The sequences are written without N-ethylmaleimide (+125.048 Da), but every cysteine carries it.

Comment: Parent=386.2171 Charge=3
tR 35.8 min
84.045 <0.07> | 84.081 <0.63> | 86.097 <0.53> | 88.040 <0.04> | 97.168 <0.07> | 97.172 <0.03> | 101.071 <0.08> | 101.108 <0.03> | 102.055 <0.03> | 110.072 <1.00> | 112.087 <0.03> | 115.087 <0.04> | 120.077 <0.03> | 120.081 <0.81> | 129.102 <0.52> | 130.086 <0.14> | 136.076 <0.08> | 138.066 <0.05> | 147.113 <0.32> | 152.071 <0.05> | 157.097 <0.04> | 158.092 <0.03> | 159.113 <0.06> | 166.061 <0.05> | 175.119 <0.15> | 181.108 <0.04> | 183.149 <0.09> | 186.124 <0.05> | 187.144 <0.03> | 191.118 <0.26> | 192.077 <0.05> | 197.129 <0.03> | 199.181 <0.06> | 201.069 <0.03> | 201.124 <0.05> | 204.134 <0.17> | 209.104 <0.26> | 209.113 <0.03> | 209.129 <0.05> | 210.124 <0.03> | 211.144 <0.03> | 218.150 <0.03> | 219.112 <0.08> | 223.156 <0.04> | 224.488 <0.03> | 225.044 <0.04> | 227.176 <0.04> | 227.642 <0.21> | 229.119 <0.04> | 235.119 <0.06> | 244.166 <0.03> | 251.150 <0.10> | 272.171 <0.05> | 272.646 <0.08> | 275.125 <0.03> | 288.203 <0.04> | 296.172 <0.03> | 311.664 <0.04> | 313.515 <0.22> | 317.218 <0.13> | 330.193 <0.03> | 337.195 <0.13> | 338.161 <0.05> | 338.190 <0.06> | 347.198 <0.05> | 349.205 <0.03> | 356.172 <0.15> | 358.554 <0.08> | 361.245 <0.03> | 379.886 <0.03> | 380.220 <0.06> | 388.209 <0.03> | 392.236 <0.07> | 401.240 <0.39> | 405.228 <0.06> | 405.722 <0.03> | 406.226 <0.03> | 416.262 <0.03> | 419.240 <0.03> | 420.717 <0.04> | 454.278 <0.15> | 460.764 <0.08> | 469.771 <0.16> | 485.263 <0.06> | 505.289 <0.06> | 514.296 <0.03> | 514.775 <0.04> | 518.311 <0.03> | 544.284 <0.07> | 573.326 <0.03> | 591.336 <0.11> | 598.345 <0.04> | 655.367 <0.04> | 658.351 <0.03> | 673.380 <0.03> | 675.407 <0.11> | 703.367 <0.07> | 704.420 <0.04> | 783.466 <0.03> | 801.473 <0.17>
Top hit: FAHPLHHLGK (99%)
Chemical formula: C55H81N17O11; Theoretical neutral mass: 1155.6301 Da; Mass error: -0.6 ppm; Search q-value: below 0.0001; From protein: Endoplasmic reticulum protein 44, isoform A (ERp44, Q95TL8); Taxon: Drosophila melanogaster; Neutral mass: 1155.629 Da; Order not fixed by the main ion series: none
Matched peaks: K-NH3 immonium at 84.081, L/I immonium at 86.097, K immonium at 101.108, H immonium at 110.072, F immonium at 120.081, y1-H2O at 129.102, y1-NH3 at 130.086, y1 at 147.113, y3(2+) at 159.113, internal AH-CO at 181.108, internal PL-CO at 183.149, y2-H2O at 186.124, a2 at 191.118, y2 at 204.134, internal AH at 209.104, internal PL at 211.144, b2 at 219.112, internal LH-CO at 223.156, y4(2+) at 227.642, internal HP at 235.119, internal LH at 251.150, internal HH at 275.125, y5(2+) at 296.172, y8(3+) at 313.515, y3 at 317.218, y9(3+) at 337.195, b3-H2O at 338.161, b3 at 356.172, internal LHH at 388.209, y7(2+) at 401.240, internal AHPL at 419.240, b7(2+) at 420.717, y4 at 454.278, y8(2+) at 469.771, internal HPLH at 485.263, y9(2+) at 505.289, y5 at 591.336, internal PLHHL at 598.345, internal PLHHLG at 655.367, b6 at 703.367, y6 at 704.420, y7 at 801.473

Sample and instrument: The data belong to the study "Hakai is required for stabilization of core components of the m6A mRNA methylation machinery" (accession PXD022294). Taxonomy: Drosophila melanogaster. The sample: strain: S2R+; material: cells; genotype: control knockdown (lacZ dsRNA). Digestion of the proteins employed trypsin. Instrument: Q Exactive Plus; fragmentation: HCD.